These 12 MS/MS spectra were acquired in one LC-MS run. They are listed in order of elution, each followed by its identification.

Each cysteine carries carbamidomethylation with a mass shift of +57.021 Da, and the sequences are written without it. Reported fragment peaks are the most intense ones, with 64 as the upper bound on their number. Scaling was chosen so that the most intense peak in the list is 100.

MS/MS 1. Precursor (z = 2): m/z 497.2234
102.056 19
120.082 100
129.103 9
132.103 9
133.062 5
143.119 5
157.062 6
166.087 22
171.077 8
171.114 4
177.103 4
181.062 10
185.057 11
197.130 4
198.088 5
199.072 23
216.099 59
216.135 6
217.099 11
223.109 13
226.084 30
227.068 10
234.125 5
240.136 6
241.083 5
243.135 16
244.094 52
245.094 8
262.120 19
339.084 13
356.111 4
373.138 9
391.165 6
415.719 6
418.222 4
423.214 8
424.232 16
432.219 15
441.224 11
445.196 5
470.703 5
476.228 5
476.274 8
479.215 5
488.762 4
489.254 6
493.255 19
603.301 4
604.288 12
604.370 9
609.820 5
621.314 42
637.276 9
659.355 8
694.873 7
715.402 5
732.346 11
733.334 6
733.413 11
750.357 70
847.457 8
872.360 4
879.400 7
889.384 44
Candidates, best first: {"NEEQRNGF": "99%"}
Modified residues: none; Species: Staphylococcus aureus
Fragment matches:
- y1 +F, 166.087
- y2 +G, 223.109
- y4 +RN, 493.255
- y5 +Q, 621.314
- y6 +E, 750.357
- y7 +E, 879.400
- b2 +NE, 244.094
- b3 +E, 373.138
- y4-NH3, 476.228
- y5-NH3, 604.288
- y6-H2O, 732.346
- y6-NH3, 733.334
- b2-H2O, 226.084
- b2-NH3, 227.068
- b3-NH3, 356.111
- a2, 216.099
- imm E, 102.056
- imm F, 120.082
Apparently also in the isolation window: FNEKSKEL (2+), giving y1 132.103, b2 262.120, b3 391.165, y4 476.274, y5 604.370, y6 733.413, y7 847.457

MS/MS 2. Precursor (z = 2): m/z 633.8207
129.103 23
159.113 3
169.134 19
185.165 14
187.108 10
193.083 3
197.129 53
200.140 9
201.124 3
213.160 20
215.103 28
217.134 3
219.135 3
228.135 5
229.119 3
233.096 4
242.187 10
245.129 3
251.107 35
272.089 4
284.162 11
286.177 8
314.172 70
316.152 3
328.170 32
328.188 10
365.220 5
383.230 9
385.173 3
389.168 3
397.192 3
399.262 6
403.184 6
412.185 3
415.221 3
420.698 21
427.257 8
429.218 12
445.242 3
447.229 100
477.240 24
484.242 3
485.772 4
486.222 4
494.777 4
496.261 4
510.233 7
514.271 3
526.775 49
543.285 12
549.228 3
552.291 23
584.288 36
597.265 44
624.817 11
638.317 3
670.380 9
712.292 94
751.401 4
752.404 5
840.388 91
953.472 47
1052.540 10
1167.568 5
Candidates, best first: {"VDVLKDSGRDY": "99%"}
Modified residues: none; Species: Homo sapiens
Fragment matches:
- y4, 510.233
- y5 +S, 597.265
- y6 +D, 712.292
- y7 +K, 840.388
- y7^2, 420.698
- y8 +L, 953.472
- y8^2, 477.240
- y9 +V, 1052.540
- y9^2, 526.775
- y10 +D, 1167.568
- y10^2, 584.288
- b2 +VD, 215.103
- b3 +V, 314.172
- b4 +L, 427.257
- b6 +KD, 670.380
- b9^2 +SGR, 485.772
- b10^2 +D, 543.285
- y7-NH3^2, 412.185
- a2, 187.108
- a3, 286.177
- a4, 399.262
- precursor-H2O^2, 624.817
- int(VL-CO), 185.165
- int(VL), 213.160
- int(LK), 242.187
- int(DVL), 328.188

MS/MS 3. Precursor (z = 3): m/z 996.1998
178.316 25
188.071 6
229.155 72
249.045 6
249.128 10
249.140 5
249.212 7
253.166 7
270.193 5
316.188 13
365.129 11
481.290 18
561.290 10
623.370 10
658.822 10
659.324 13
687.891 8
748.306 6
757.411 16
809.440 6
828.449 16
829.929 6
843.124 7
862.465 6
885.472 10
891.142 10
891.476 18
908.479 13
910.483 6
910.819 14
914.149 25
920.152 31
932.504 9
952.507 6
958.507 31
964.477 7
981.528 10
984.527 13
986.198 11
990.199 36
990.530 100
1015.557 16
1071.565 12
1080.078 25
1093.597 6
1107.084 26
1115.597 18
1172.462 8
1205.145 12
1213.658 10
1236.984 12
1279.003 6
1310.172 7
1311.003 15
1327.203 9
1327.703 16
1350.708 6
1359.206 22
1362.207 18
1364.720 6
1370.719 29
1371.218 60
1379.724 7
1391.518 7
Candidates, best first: {"LRVVAHREQREGSLQVGNEAPVTGSSPL": "90%"}
Modified residues: none; Species: Homo sapiens
Fragment matches:
- y2 +PL, 229.155
- y3 +S, 316.188
- y6 +TGS, 561.290
- y8 +PV, 757.411
- y9 +A, 828.449
- y26^2, 1359.206
- y27^3 +R, 958.507
- b2 +LR, 270.193
- b8^2, 481.290
- b10^2 +QR, 623.370
- b11^2 +E, 687.891
- b18^2, 1015.557
- b19^2 +E, 1080.078
- b20^2 +A, 1115.597
- b22^2 +PV, 1213.658
- b26^2, 1379.724
- b2-NH3, 253.166
- b19-NH3^2, 1071.565
- b20-NH3^2, 1107.084
- b22-NH3^2, 1205.145
- b25-H2O^2, 1327.203
- b25-NH3^2, 1327.703
- b26-H2O^2, 1370.719
- b26-NH3^2, 1371.218
- precursor-H2O^3, 990.199
- precursor-NH3^3, 990.530

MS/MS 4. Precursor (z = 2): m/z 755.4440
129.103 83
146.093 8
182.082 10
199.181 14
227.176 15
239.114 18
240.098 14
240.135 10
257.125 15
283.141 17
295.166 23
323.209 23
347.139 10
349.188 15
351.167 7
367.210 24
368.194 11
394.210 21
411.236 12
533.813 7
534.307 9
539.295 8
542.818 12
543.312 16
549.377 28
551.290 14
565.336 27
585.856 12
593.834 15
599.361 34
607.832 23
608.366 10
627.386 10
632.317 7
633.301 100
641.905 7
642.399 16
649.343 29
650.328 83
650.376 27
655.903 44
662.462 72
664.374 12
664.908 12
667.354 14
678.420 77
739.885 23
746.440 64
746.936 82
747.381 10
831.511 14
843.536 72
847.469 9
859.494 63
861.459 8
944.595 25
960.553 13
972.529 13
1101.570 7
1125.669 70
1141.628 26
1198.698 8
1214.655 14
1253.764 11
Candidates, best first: {"QQKPGQPPKLLIY": "99%"}
Modified residues: none; Species: Homo sapiens
Fragment matches:
- y1 +Y, 182.082
- y2 +I, 295.166
- y7, 843.536
- y10 +PGQ, 1125.669
- y11 +K, 1253.764
- y11^2, 627.386
- b2 +QQ, 257.125
- b5 +KPG, 539.295
- b6 +Q, 667.354
- b8 +PP, 861.459
- b11^2 +KLL, 608.366
- b12^2 +I, 664.908
- b2-H2O, 239.114
- b2-NH3, 240.098
- b3-H2O, 367.210
- b3-NH3, 368.194
- b6-H2O, 649.343
- b6-NH3, 650.328
- b7-NH3, 747.381
- b9-NH3, 972.529
- b10-H2O^2, 542.818
- b10-NH3^2, 543.312
- b11-NH3, 1198.698
- b11-H2O^2, 599.361
- b12-H2O^2, 655.903
- precursor-H2O^2, 746.440
- precursor-NH3^2, 746.936
- int(LL-CO), 199.181
- int(LL), 227.176
- int(PGQ), 283.141
- int(PPK), 323.209
- int(QKPG), 411.236
- int(PPKLL), 549.377
- int(PPKLLI), 662.462

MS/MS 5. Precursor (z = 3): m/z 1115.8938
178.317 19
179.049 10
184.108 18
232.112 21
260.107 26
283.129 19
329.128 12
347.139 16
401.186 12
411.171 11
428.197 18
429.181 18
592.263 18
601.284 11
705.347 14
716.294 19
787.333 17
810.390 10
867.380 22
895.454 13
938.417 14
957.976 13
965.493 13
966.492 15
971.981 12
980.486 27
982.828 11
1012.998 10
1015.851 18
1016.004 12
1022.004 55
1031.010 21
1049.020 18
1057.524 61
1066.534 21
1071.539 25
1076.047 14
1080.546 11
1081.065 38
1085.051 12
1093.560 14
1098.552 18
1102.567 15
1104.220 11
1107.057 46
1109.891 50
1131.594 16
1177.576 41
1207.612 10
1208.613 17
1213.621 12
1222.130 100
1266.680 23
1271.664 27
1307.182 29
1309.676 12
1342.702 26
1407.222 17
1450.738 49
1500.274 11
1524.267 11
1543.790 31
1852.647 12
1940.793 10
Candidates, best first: {"QMSVSEAAVPGEEVGRVKAKDPDIGENGLVTY": "90%"}
Modified residues: none; Species: Homo sapiens
Fragment matches:
- y2 +TY, 283.129
- y9, 965.493
- y11 +PD, 1177.576
- y23^2, 1222.130
- y24^2 +V, 1271.664
- y25^2 +A, 1307.182
- y26^2 +A, 1342.702
- y27^2 +E, 1407.222
- y28^2 +S, 1450.738
- y29^2 +V, 1500.274
- y30^2 +S, 1543.790
- b2 +QM, 260.107
- b3 +S, 347.139
- b21^2, 1085.051
- y23-NH3^2, 1213.621
- b3-H2O, 329.128
- b4-H2O, 428.197
- b4-NH3, 429.181
- b7-NH3, 716.294
- b8-NH3, 787.333
- b21-H2O^2, 1076.047
- a2, 232.112
- precursor-H2O^3, 1109.891
- y9+i, 966.492

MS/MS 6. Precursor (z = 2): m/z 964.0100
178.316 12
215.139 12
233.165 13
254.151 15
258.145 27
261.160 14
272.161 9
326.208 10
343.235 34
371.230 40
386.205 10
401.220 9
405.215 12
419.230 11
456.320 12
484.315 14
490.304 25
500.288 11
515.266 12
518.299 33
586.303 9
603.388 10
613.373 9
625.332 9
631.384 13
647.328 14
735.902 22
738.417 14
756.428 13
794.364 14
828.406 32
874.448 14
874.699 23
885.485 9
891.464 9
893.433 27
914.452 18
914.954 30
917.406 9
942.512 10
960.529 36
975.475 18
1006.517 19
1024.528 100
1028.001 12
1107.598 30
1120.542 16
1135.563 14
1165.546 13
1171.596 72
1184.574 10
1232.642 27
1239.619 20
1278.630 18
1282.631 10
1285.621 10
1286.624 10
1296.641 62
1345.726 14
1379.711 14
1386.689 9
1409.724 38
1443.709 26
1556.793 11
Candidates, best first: {"FLTGVLGSQPVGGQAHM[Oxidation]VL": "99%"}
Modified residues: oxidation on M17; Species: Homo sapiens
Fragment matches:
- y4, 515.266
- y5 +A, 586.303
- y8 +GGQ, 828.406
- y10 +PV, 1024.528
- y12 +SQ, 1239.619
- y13 +G, 1296.641
- y14 +L, 1409.724
- b2 +FL, 261.160
- b4 +TG, 419.230
- b5 +V, 518.299
- b6 +L, 631.384
- y10-CH4SO, 960.529
- y11-NH3, 1135.563
- y13-CH4SO, 1232.642
- y13-H2O, 1278.630
- y14-CH4SO, 1345.726
- b4-H2O, 401.220
- b5-H2O, 500.288
- b6-H2O, 613.373
- b9-H2O, 885.485
- a2, 233.165
- a5, 490.304
- a6, 603.388
- int(PVG), 254.151
- int(TGV), 258.145
- int(LTG), 272.161
- int(LTGV), 371.230
- int(LGSQ), 386.205

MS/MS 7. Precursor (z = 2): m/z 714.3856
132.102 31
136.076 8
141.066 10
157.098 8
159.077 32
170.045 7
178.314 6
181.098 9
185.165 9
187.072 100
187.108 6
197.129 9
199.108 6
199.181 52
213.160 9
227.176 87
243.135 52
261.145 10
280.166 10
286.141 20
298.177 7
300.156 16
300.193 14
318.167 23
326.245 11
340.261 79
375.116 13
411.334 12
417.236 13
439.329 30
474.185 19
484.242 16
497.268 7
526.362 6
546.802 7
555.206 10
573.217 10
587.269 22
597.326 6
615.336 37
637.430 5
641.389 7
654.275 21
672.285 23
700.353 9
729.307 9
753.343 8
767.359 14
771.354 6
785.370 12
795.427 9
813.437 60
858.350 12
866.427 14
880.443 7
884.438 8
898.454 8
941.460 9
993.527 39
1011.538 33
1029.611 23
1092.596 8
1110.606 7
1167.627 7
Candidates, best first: {"IILVSDGDPTVGEL": "99%"}
Modified residues: none; Species: Homo sapiens
Fragment matches:
- y1 +L, 132.102
- y2 +E, 261.145
- y3 +G, 318.167
- y4 +V, 417.236
- y6 +PT, 615.336
- b2 +II, 227.176
- b3 +L, 340.261
- b4 +V, 439.329
- b5 +S, 526.362
- b6 +D, 641.389
- b8 +GD, 813.437
- b10 +PT, 1011.538
- b11 +V, 1110.606
- b12 +G, 1167.627
- y2-H2O, 243.135
- y3-H2O, 300.156
- y6-H2O, 597.326
- b8-H2O, 795.427
- b10-H2O, 993.527
- b11-H2O, 1092.596
- a2, 199.181
- a4, 411.334
- int(VG), 157.098
- int(GE-CO), 159.077
- int(PT-H2O), 181.098
- int(LV-CO), 185.165
- int(GE), 187.072
- int(VS), 187.108
- int(PT), 199.108
- int(LV), 213.160
- int(PTV-H2O), 280.166
- int(VGE), 286.141
- int(PTV), 298.177
- int(LVS), 300.193
- int(ILV), 326.245
- int(SDGD), 375.116
- int(PTVGE), 484.242

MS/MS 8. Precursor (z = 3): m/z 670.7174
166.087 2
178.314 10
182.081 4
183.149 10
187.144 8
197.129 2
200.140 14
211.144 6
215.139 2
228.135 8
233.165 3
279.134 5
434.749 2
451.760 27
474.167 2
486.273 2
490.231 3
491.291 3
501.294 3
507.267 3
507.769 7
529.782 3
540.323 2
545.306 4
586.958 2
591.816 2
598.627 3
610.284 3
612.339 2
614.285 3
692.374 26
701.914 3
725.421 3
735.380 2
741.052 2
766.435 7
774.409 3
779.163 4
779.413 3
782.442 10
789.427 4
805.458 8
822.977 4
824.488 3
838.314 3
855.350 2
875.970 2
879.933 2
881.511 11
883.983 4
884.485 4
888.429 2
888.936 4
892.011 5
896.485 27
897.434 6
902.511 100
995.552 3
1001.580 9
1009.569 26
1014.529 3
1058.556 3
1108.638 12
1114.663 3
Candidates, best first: {"NIGPTKDGLIVPIFQERL": "90%"}
Modified residues: none; Species: Homo sapiens
Fragment matches:
- y4, 545.306
- y5 +F, 692.374
- y6 +I, 805.458
- y7 +P, 902.511
- y7^2, 451.760
- y8 +V, 1001.580
- y8^2, 501.294
- y9 +I, 1114.663
- y16^2, 892.011
- b2 +NI, 228.135
- b9, 896.485
- b10 +I, 1009.569
- b11 +V, 1108.638
- a2, 200.140
- int(PI-CO), 183.149
- int(VP), 197.129
- int(PI), 211.144
- int(PIFQ), 486.273
- int(PTKDGL), 612.339

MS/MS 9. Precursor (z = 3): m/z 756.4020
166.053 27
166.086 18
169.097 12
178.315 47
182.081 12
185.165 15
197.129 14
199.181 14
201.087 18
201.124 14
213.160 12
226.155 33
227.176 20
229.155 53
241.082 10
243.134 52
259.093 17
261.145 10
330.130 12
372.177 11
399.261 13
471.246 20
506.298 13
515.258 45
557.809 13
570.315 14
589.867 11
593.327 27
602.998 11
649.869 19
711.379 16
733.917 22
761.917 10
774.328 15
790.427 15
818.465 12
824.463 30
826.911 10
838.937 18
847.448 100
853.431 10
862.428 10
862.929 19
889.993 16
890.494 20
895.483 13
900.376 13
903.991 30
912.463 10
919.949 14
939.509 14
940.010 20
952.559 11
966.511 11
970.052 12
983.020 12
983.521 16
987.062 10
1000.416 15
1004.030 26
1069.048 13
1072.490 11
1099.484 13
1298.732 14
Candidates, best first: {"VRGSDPVLKLLDDNGNIAEEL": "99%"}
Modified residues: none; Species: Homo sapiens
Fragment matches:
- y2 +EL, 261.145
- b5, 515.258
- b7 +PV, 711.379
- b8 +L, 824.463
- b9 +K, 952.559
- b11^2 +LL, 589.867
- b14^2 +DDN, 761.917
- b15^2 +G, 790.427
- b16^2 +N, 847.448
- b17^2 +I, 903.991
- b18^2 +A, 939.509
- b19^2 +E, 1004.030
- y2-H2O, 243.134
- y3-H2O, 372.177
- b16-NH3^2, 838.937
- b17-NH3^2, 895.483
- int(AEE), 330.130
- b18^2+i, 940.010

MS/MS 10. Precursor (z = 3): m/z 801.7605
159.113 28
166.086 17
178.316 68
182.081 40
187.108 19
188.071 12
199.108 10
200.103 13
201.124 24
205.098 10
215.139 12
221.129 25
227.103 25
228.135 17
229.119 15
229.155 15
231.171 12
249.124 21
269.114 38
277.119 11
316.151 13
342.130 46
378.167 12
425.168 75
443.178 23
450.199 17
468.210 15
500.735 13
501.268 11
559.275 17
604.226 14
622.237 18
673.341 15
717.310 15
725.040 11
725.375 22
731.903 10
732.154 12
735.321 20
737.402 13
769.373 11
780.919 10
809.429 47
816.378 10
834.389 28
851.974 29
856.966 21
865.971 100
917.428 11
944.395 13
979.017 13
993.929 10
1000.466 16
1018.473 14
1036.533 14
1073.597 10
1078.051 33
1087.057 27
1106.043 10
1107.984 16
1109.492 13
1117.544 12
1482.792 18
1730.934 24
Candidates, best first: {"VKEATEGKIQEFLSGLPEDTVL": "90%"}
Modified residues: none; Species: Homo sapiens
Fragment matches:
- y2 +VL, 231.171
- y6, 673.341
- b13^2, 737.402
- b14^2 +S, 780.919
- b15^2 +G, 809.429
- b16 +L, 1730.934
- b16^2, 865.971
- b18^2 +PE, 979.017
- b19^2 +D, 1036.533
- b20^2 +T, 1087.057
- b16-H2O^2, 856.966
- b20-H2O^2, 1078.051
- int(DTV), 316.151
- int(PED), 342.130
- int(PEDT), 443.178

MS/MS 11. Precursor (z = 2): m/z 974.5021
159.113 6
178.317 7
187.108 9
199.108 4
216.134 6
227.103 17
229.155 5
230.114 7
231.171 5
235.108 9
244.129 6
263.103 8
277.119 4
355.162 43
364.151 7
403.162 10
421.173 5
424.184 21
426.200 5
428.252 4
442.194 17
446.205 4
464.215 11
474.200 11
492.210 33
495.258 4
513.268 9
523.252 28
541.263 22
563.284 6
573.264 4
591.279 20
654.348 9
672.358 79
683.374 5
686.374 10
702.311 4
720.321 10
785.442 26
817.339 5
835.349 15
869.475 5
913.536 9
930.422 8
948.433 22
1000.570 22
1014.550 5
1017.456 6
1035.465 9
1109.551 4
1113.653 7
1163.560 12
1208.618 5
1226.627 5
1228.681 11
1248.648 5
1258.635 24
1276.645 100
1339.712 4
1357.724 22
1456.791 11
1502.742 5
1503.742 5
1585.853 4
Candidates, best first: {"DFTGAVEDISKIPEQSVL": "99%"}
Modified residues: none; Species: Homo sapiens
Fragment matches:
- y2 +VL, 231.171
- y6, 672.358
- y7 +I, 785.442
- y8 +K, 913.536
- y9 +S, 1000.570
- y10 +I, 1113.653
- y11 +D, 1228.681
- y12 +E, 1357.724
- y13 +V, 1456.791
- b2 +DF, 263.103
- b3 +T, 364.151
- b4 +G, 421.173
- b5 +A, 492.210
- b6 +V, 591.279
- b7 +E, 720.321
- b8 +D, 835.349
- b9 +I, 948.433
- b10 +S, 1035.465
- b11 +K, 1163.560
- b12 +I, 1276.645
- b14 +PE, 1502.742
- y4-H2O, 428.252
- y6-H2O, 654.348
- y12-H2O, 1339.712
- b4-H2O, 403.162
- b5-H2O, 474.200
- b6-H2O, 573.264
- b7-H2O, 702.311
- b8-H2O, 817.339
- b9-H2O, 930.422
- b10-H2O, 1017.456
- b12-H2O, 1258.635
- a2, 235.108
- a5, 464.215
- a6, 563.284
- a12, 1248.648
- int(SV-CO), 159.113
- int(SV), 187.108
- int(PE-CO), 199.108
- int(SK), 216.134
- int(PE), 227.103
- int(TGA), 230.114
- int(PEQ), 355.162
- int(PEQS), 442.194
- int(PEQSV), 541.263
- b14+i, 1503.742

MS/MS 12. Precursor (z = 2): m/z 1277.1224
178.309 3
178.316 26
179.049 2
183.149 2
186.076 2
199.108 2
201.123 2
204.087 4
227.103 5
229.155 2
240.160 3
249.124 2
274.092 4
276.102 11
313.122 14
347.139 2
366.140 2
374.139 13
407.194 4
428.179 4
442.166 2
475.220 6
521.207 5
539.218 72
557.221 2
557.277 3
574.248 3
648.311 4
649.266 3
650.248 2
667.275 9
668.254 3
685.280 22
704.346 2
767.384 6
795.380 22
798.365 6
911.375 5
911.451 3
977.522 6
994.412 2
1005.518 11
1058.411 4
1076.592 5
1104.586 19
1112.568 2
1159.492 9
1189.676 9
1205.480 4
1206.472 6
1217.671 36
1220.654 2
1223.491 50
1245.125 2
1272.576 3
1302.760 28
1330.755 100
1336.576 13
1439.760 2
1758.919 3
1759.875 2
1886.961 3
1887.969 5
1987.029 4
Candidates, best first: {"SERQFFPIVIIPTNDEQPEM[Oxidation]F": "99%"}
Modified residues: oxidation on M20; Species: Homo sapiens
Fragment matches:
- y2 +M[Oxidation]F, 313.122
- y3 +E, 442.166
- y4 +P, 539.218
- y5 +Q, 667.275
- y10, 1223.491
- y11 +I, 1336.576
- b5, 648.311
- b6 +F, 795.380
- b8 +PI, 1005.518
- b9 +V, 1104.586
- b10 +I, 1217.671
- b11 +I, 1330.755
- b16, 1886.961
- y2-CH4SO, 249.124
- y4-CH4SO, 475.220
- y4-H2O, 521.207
- y5-H2O, 649.266
- y5-NH3, 650.248
- y10-CH4SO, 1159.492
- y10-H2O, 1205.480
- y10-NH3, 1206.472
- y11-CH4SO, 1272.576
- a6, 767.384
- a8, 977.522
- a9, 1076.592
- a10, 1189.676
- a11, 1302.760
- precursor-CH4SO^2, 1245.125
- int(PT), 199.108
- int(PE), 227.103
- int(PEM[Oxidation]), 374.139
- int(PTND), 428.179
- int(PTNDE), 557.221
- int(PTNDEQ), 685.280
- b16+i, 1887.969

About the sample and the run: The sample is from Homo sapiens. Sample conditions: method: Orbitrap Fusion Lumos, chymotrypsin digest, EThcD. The protease used was chymotrypsin. Peptide fragmentation: HCD.